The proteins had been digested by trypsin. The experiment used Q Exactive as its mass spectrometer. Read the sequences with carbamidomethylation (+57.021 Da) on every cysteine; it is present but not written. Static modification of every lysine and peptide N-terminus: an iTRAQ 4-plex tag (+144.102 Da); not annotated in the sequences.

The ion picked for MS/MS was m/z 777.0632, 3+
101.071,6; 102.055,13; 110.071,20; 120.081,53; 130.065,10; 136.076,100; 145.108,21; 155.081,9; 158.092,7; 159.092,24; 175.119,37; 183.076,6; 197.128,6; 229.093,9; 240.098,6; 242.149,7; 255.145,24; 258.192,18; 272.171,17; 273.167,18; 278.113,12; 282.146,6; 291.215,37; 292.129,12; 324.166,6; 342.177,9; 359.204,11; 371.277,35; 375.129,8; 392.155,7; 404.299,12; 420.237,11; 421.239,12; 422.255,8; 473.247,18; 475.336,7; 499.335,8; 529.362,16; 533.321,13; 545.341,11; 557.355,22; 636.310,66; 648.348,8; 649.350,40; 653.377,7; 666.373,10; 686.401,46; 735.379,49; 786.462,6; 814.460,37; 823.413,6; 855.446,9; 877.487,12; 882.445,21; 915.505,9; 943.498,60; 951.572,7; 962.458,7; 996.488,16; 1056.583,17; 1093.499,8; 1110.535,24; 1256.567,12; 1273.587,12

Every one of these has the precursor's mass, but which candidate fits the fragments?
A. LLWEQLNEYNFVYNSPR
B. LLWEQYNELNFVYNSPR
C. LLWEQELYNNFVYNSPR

Answer: C, LLWEQELYNNFVYNSPR.

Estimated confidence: firm, 99%
Explained peaks:
Imm-Q	101.071
Imm-E	102.055
Imm-F	120.081
Imm-Y	136.076
tag ion	145.108
y1-NH3	158.092
Imm-W	159.092
y1	175.119
NN internal	229.093
y2-NH3	255.145
b1	258.192
y2	272.171
YN internal	278.113
y3-NH3	342.177
y3	359.204
b2	371.277
YNN internal	392.155
y4	473.247
a3	529.362
b3	557.355
y5	636.310
b4	686.401
y6	735.379
a5	786.462
b5	814.460
y7	882.445
a6	915.505
b6	943.498
y8	996.488
b7	1056.583
y9-NH3	1093.499
y9	1110.535
y10-NH3	1256.567
y10	1273.587